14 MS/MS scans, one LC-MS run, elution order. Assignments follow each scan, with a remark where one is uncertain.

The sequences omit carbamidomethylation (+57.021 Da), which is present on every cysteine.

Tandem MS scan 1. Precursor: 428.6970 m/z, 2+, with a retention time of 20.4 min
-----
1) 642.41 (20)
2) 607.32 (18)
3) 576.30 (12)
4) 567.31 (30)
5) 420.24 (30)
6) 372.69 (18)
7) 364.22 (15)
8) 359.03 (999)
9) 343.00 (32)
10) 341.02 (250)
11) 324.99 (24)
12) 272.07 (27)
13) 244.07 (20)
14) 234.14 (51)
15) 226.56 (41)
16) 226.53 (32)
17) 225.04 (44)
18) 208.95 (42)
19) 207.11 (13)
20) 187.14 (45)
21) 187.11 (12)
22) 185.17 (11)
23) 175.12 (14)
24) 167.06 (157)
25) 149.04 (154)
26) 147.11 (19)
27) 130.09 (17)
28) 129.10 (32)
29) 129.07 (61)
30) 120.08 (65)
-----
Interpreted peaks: 147.11 -> y1 +K; 234.14 -> y2 +S; 420.24 -> y4 +SV; 567.31 -> y5 +F; 129.10 -> y1-H2O; 130.09 -> y1-NH3; 272.07 -> b2-H2O; 120.08 -> imm F
Possible identities: {"ECFSVSK": "90%"}
Monoisotopic mass: 855.3797 Da; Cleavages seen: 4 of 6; Residues whose order the peaks leave open: E1-C2, S4-V5

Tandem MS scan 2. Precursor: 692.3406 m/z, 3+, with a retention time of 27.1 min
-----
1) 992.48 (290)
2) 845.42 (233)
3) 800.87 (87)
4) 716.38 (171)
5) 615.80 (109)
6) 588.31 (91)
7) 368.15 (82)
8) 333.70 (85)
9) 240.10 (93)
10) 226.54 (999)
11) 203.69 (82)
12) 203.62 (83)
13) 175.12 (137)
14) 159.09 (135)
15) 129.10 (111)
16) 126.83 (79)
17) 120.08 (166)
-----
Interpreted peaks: 175.12 -> y1 +R; 588.31 -> y5; 716.38 -> y6 +Q; 845.42 -> y7 +E; 992.48 -> y8 +F; 615.80 -> b9++; 120.08 -> imm F; 159.09 -> imm W
Possible identities: {"WKQQQQQQFEQNDAIR": "90%"}
Monoisotopic mass: 2073.9980 Da; Cleavages seen: 5 of 15; From protein: XPG-I domain-containing protein (FOMPIDRAFT_1059005, S8FXY2); Residues whose order the peaks leave open: W1-Q8, N12-I15

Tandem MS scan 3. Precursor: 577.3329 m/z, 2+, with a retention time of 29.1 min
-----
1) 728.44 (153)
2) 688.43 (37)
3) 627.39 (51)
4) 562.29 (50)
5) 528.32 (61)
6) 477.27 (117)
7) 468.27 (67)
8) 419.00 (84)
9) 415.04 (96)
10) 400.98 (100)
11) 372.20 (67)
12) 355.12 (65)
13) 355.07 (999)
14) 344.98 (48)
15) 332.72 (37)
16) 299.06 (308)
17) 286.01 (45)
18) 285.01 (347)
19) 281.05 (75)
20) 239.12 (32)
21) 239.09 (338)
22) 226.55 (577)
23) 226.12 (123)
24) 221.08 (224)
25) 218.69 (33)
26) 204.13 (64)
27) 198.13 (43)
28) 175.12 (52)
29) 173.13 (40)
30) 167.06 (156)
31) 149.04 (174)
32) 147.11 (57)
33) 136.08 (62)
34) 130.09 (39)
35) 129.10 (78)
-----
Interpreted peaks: 147.11 -> y1 +K; 204.13 -> y2 +G; 528.32 -> y6; 627.39 -> y7 +V; 728.44 -> y8 +T; 477.27 -> y10++ +PQ; 129.10 -> y1-H2O; 130.09 -> y1-NH3; 468.27 -> y10-H2O++; 173.13 -> a2
Possible identities: {"LSPQTVGPAVGK": "90%"}
Monoisotopic mass: 1152.6503 Da; Cleavages seen: 6 of 11; Residues whose order the peaks leave open: L1-S2, P3-Q4, G7-V10

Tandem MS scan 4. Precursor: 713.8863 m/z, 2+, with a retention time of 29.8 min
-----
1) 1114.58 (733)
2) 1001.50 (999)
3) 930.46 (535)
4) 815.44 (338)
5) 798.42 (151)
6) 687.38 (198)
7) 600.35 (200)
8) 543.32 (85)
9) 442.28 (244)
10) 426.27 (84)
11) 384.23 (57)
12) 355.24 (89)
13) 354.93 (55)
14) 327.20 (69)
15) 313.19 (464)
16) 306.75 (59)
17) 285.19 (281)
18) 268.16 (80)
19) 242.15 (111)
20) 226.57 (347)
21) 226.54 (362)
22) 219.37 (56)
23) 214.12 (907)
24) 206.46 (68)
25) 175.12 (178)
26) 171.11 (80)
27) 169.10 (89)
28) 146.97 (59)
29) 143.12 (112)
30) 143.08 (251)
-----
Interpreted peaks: 175.12 -> y1 +R; 442.28 -> y4 +PVA; 600.35 -> y6 +GT; 687.38 -> y7 +S; 815.44 -> y8 +Q; 930.46 -> y9 +D; 1001.50 -> y10 +A; 1114.58 -> y11 +I; 143.08 -> b2 +AA; 214.12 -> b3 +A; 313.19 -> b4 +V; 426.27 -> b5 +I; 285.19 -> a4; 143.12 -> AV-CO internal; 171.11 -> AV internal; 242.15 -> AAV internal; 268.16 -> PVA internal
Possible identities: {"AAAVIADQSGTPVAR": "99%"}
Monoisotopic mass: 1425.7576 Da; Cleavages seen: 10 of 14; From protein: N-acetyl-D-glucosamine kinase (FOMPIDRAFT_1033959, S8FXS3); Residues whose order the peaks leave open: G10-T11, P12-A14

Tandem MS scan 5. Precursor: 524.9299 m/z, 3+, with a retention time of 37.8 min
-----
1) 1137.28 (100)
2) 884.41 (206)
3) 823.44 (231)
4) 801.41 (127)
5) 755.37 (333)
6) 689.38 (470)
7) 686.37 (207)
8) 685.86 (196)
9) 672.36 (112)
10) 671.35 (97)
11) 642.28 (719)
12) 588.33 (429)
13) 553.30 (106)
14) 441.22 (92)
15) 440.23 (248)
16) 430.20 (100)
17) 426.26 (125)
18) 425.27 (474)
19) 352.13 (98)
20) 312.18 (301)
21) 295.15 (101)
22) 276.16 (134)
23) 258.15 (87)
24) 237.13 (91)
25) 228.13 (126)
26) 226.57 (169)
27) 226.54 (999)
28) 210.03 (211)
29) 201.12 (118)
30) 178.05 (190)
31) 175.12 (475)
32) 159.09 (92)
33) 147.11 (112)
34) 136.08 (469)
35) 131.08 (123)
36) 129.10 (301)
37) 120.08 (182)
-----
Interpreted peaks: 175.12 -> y1 +R; 312.18 -> y2 +H; 425.27 -> y3 +I; 588.33 -> y4 +Y; 689.38 -> y5 +T; 685.86 -> y11++; 430.20 -> b4; 642.28 -> b6 +PD; 755.37 -> b7 +I; 884.41 -> b8 +E; 295.15 -> y2-NH3; 440.23 -> DARP internal; 136.08 -> imm Y; 686.37 -> y11++ 13C
Possible identities: {"SDARPDIETYIHR": "99%"}
Monoisotopic mass: 1571.7692 Da; Cleavages seen: 9 of 12; From protein: RNA helicase (FOMPIDRAFT_1029640, S8E9E5); Residues whose order the peaks leave open: S1-D2, A3-R4, P5-D6

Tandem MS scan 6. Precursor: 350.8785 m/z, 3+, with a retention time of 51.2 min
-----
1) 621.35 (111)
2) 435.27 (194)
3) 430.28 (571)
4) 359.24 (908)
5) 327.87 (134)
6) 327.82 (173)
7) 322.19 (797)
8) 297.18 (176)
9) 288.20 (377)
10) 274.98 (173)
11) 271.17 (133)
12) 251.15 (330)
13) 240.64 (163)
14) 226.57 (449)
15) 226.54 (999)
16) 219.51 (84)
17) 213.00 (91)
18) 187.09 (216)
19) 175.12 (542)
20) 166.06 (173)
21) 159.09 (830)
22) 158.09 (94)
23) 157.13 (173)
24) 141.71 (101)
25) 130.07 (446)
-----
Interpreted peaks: 175.12 -> y1 +R; 288.20 -> y2 +L; 359.24 -> y3 +A; 430.28 -> y4 +A; 251.15 -> b2 +IH; 322.19 -> b3 +A; 435.27 -> b4 +L; 621.35 -> b5 +W; 158.09 -> y1-NH3; 271.17 -> y2-NH3; 159.09 -> imm W
Possible identities: {"IHALWAALR": "99%"}
Monoisotopic mass: 1049.6134 Da; Cleavages seen: 7 of 8; From protein: MICOS complex subunit MIC60 (FOMPIDRAFT_1023149, S8EEK0); Residues whose order the peaks leave open: I1-H2

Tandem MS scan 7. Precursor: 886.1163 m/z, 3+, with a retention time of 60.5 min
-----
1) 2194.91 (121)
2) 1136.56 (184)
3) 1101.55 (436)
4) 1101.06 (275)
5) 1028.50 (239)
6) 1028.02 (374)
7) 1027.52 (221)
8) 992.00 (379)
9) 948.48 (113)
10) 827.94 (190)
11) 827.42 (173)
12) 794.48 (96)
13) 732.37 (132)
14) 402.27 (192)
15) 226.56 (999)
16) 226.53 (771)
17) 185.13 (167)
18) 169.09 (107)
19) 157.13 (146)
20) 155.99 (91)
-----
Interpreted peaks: 827.42 -> y16++; 948.48 -> y18++ +QN; 992.00 -> y19++ +S; 1027.52 -> y20++ +A; 1101.06 -> y21++ +F; 1136.56 -> y22++ +A; 185.13 -> b2 +AL; 157.13 -> a2; 1028.02 -> y20++ 13C; 1101.55 -> y21++ 13C
Possible identities: {"ALEAAFASQNPSAALEAEGRPTEAVR": "90%"}
Monoisotopic mass: 2655.3253 Da; Cleavages seen: 7 of 25; From protein: Uncharacterized protein (FOMPIDRAFT_101848, S8F9V8); Residues whose order the peaks leave open: A1-L2, E3-A4, Q9-N10, P11-R26

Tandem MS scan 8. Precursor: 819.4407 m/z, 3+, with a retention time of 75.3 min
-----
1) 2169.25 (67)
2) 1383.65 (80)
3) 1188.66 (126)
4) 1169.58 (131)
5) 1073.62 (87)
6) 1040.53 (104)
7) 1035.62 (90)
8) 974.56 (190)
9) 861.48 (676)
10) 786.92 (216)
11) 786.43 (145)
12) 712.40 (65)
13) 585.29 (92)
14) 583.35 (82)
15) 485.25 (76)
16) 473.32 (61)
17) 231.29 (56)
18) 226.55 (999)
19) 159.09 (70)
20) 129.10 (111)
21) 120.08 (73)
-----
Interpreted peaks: 861.48 -> y7; 974.56 -> y8 +L; 1073.62 -> y9 +V; 1188.66 -> y10 +D; 583.35 -> b5; 712.40 -> b6 +E; 485.25 -> b8++ +QE; 1040.53 -> b9 +A; 1169.58 -> b10 +E; 585.29 -> b10++; 1383.65 -> b12 +VD
Possible identities: {"KVQQVEQEAEVDVLPYEAIIR": "90%"}
Monoisotopic mass: 2455.2959 Da; Cleavages seen: 9 of 20; From protein: Alpha-aminoadipate reductase (FOMPIDRAFT_1038849, S8F684); Residues whose order the peaks leave open: K1-V5, Q7-E8, P15-R21

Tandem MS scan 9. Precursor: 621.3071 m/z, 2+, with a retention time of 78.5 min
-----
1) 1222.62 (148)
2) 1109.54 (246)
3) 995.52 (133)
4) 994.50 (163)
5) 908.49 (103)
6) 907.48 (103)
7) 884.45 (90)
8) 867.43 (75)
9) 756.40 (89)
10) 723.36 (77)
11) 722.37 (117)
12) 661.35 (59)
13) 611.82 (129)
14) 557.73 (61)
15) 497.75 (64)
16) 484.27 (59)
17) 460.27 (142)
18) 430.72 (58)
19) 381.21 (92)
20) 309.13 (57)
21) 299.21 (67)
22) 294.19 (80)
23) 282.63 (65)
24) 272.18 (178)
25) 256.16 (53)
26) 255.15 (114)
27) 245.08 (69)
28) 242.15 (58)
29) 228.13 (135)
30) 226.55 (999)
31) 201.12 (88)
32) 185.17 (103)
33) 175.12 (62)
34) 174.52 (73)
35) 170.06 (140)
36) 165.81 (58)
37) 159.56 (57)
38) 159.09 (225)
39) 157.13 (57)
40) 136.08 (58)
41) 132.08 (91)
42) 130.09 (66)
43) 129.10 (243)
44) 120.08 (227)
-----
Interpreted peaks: 381.21 -> y3 +SFK; 884.45 -> y7; 245.08 -> b2 +ED; 129.10 -> y1-H2O; 130.09 -> y1-NH3; 867.43 -> y7-NH3; 120.08 -> imm F
Possible identities: {"EDLQEVFSFK": "90%"}
Monoisotopic mass: 1240.5976 Da; Cleavages seen: 3 of 9; Residues whose order the peaks leave open: E1-D2, Q4-F7, S8-K10

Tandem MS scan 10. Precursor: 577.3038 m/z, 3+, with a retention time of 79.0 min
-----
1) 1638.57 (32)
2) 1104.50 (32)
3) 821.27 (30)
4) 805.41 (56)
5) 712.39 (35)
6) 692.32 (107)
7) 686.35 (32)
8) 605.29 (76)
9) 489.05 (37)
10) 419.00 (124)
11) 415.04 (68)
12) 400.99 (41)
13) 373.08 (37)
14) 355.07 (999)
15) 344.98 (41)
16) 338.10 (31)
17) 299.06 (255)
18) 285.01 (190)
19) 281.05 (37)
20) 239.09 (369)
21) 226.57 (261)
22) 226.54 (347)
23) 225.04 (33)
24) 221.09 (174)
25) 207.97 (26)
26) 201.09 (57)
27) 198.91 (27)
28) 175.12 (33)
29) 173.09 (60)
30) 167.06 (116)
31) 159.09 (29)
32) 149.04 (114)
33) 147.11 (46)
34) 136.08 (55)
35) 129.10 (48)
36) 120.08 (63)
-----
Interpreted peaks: 147.11 -> y1 +K; 605.29 -> y6; 692.32 -> y7 +S; 805.41 -> y8 +L; 201.09 -> b2 +AE; 712.39 -> b7; 129.10 -> y1-H2O; 173.09 -> a2
Possible identities: {"AEEVAVLAAALSGSQDAK": "90%"}
Monoisotopic mass: 1728.8894 Da; Cleavages seen: 6 of 17; From protein: 5-methyltetrahydropteroyltriglutamate--homocysteine S-methyltransferase (FOMPIDRAFT_1022298, S8EFF6); Residues whose order the peaks leave open: A1-E2, E3-L7, G13-A17

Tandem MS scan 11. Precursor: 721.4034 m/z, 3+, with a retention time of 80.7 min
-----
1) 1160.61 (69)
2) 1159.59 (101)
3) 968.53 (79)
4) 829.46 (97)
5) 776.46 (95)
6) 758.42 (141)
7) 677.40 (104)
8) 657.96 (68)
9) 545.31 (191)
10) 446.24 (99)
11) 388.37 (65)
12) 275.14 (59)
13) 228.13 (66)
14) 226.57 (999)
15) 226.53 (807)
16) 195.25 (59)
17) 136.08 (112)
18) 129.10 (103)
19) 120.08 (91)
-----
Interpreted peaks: 446.24 -> y4; 545.31 -> y5 +V; 758.42 -> y7 +NV; 829.46 -> y8 +A; 1159.59 -> y11 +TTQ; 228.13 -> b3 +AGV
Possible identities: {"AGVPPGVINVVTTQANVVDVGR": "90%"}
Monoisotopic mass: 2161.1855 Da; Cleavages seen: 6 of 21; From protein: Succinate-semialdehyde dehydrogenase (FOMPIDRAFT_1024502, S8FKC8); Residues whose order the peaks leave open: A1-V3, P4-V11, T12-Q14, N16-V17, D19-R22

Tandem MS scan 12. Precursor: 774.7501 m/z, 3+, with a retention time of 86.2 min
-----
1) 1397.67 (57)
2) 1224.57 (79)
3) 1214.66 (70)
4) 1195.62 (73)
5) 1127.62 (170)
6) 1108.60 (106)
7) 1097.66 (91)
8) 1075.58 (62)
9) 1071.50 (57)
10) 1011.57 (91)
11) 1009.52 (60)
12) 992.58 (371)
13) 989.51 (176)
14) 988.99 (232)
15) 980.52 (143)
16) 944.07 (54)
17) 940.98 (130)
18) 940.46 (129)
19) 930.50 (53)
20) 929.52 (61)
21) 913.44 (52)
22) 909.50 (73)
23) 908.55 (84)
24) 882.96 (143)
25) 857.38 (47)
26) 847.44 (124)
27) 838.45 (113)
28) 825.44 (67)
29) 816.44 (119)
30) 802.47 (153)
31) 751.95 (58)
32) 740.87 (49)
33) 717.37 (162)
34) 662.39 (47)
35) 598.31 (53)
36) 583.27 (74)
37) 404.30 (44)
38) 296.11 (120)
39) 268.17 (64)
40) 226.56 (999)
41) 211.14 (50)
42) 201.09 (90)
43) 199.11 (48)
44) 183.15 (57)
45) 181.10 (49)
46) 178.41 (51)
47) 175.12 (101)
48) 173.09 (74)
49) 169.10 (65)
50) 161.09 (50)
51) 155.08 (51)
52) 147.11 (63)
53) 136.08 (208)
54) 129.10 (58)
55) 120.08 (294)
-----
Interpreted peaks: 175.12 -> y1 +R; 717.37 -> y5; 816.44 -> y6 +V; 929.52 -> y7 +L; 1127.62 -> y9 +PT; 1214.66 -> y10 +S; 838.45 -> b7; 909.50 -> b8 +A; 980.52 -> b9 +A; 1108.60 -> b10 +Q; 1195.62 -> b11 +S; 598.31 -> b11++; 1009.52 -> b18-NH3++
Possible identities: {"GLWRPIDAAQSPTLVWENLR": "90%"}
Monoisotopic mass: 2321.2280 Da; Cleavages seen: 9 of 19; Residues whose order the peaks leave open: G1-D7, P12-T13, W16-L19

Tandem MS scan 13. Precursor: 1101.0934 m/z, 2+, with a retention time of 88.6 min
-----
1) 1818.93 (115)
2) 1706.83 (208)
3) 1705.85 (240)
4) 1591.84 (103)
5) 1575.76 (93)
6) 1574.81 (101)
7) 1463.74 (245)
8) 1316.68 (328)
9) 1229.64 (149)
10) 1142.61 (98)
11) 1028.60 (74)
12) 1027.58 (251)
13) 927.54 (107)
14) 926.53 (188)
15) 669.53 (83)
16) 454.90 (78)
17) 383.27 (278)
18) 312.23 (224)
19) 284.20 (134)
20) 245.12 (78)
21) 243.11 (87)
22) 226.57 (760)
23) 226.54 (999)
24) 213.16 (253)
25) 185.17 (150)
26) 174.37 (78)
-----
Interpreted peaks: 1705.85 -> y15; 213.16 -> b2 +LV; 312.23 -> b3 +V; 1028.60 -> b10; 185.17 -> a2
Possible identities: {"LVVLAVANTM(ox)DLPERVMTGR": "35%", "LVVLAVANTMDLPERVM(ox)TGR": "25%"}

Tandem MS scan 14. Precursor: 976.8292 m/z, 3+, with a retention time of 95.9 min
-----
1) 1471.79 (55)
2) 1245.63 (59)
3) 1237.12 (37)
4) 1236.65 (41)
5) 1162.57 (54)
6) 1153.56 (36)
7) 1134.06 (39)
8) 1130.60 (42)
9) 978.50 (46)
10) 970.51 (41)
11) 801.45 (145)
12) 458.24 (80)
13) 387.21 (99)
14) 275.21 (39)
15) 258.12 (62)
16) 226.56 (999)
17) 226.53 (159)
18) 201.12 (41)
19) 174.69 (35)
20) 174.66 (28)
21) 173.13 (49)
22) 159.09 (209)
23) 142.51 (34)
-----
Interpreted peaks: 275.21 -> y2 +KK; 801.45 -> y7; 1130.60 -> y10 +DTL; 1245.63 -> y11 +D; 1471.79 -> y13 +LL; 970.51 -> y18++; 1134.06 -> y21++ +PDD; 1162.57 -> y22++ +G; 201.12 -> b2 +SI; 387.21 -> b3 +W; 458.24 -> b4 +A; 1153.56 -> y22-H2O++; 173.13 -> a2; 258.12 -> WA internal; 159.09 -> imm W
Possible identities: {"SIWAFGPDDSGPNILLDDTLPSQVDKK": "90%"}
Monoisotopic mass: 2927.4553 Da; Cleavages seen: 11 of 26; From protein: Calnexin (FOMPIDRAFT_1040529, S8FQB4); Residues whose order the peaks leave open: S1-I2, P7-D9, S10-I14, D18-L20, P21-D25

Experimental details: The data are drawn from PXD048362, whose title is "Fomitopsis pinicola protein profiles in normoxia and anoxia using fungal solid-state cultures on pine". The sample material stems from Fomitopsis pinicola. The digest was prepared with trypsin. Source instrument: Orbitrap Exploris 480.